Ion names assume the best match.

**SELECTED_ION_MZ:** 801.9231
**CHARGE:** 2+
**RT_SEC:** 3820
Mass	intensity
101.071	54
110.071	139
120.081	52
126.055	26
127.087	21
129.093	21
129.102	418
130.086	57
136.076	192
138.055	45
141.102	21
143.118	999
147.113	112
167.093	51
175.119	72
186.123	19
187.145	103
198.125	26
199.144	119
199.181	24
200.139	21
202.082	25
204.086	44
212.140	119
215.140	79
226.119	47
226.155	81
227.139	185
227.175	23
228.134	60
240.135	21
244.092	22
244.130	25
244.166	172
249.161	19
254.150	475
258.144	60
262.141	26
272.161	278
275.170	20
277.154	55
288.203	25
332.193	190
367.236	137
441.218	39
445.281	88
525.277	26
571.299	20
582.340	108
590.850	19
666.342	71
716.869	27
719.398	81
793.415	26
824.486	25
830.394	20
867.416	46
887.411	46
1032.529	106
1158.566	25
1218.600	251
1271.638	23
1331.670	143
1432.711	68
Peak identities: y1 +K at 147.113; y3 +GA at 275.170; y4 +G at 332.193; y5 +L at 445.281; y6 +H at 582.340; y7 +H at 719.398; y10 +GQQ at 1032.529; y12 +GE at 1218.600; y13 +I at 1331.670; y13++ at 666.342; y14 +T at 1432.711; y14++ at 716.869; b2 +[+57.0215]-LT at 272.161; b5 +IGE at 571.299; b10 at 1158.566; b11 +L at 1271.638; y1-H2O at 129.102; y1-NH3 at 130.086; y2-H2O at 200.139; y3-NH3 at 258.144; b2-H2O at 254.150; b3-H2O at 367.236; b8-NH3 at 867.416; a1 at 143.118; a2 at 244.166; parent-NH3++ at 793.415; int. TI-CO at 187.145; int. TI at 215.140; int. LGG at 228.134; int. GEG at 244.092; immonium Q at 101.071; immonium H at 110.071
Plausible peptides:
#1 [+57.0215]-LTIGEGQQHHLGGAK (confidence 85%)
PTMs: carbamidomethylation on the N-terminus
Formula: C68H111N23O22
Matched intensity: 74%
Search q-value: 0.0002
Protein match: Fibrinogen gamma chain (FGG, P02679)
Position in protein: 418-432
Species: Homo sapiens

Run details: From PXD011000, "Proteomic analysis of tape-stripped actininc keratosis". organism=Homo sapiens. The study evaluates tape stripping of the stratum corneum as a non-invasive way to profile the skin proteome in actinic keratosis. Tape strips from lesional and normal skin of five patients were analysed by label-free LC-MS/MS, each in two technical replicate injections. Experimental condition: material: skin stratum corneum (tape strip); clinical group: actinic keratosis lesion. Proteins were digested with trypsin. Instrument = Q Exactive; fragmentation = HCD.